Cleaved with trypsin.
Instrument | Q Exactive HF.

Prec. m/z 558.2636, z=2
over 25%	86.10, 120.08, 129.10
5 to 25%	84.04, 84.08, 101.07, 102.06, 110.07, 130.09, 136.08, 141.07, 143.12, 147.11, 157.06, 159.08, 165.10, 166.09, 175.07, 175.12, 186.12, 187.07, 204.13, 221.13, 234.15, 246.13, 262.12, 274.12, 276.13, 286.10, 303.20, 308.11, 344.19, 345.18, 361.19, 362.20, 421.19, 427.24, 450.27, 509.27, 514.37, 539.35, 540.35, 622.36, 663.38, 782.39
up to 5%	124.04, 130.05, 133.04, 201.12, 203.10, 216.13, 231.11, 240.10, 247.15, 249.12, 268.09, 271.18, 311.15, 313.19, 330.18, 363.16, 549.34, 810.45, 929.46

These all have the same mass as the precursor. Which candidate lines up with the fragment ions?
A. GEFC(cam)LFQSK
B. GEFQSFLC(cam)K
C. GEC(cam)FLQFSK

Best fit: A

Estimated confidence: 99%
Matched peaks:
imm(E-H2O)	84.04
imm(K-NH3)	84.08
imm(L/I)	86.10
imm(Q)	101.07
imm(E)	102.06
imm(F)	120.08
y1-H2O	129.10
y1-NH3	130.09
imm(C(cam))	133.04
y1	147.11
a2	159.08
b2	187.07
y2-H2O	216.13
y2	234.15
internal C(cam)L-CO	246.13
internal C(cam)L	274.12
internal FQ	276.13
internal FC(cam)	308.11
y3-H2O	344.19
y3-NH3	345.18
y3	362.20
internal FC(cam)L	421.19
y4	509.27
y5	622.36
y6	782.39
y7	929.46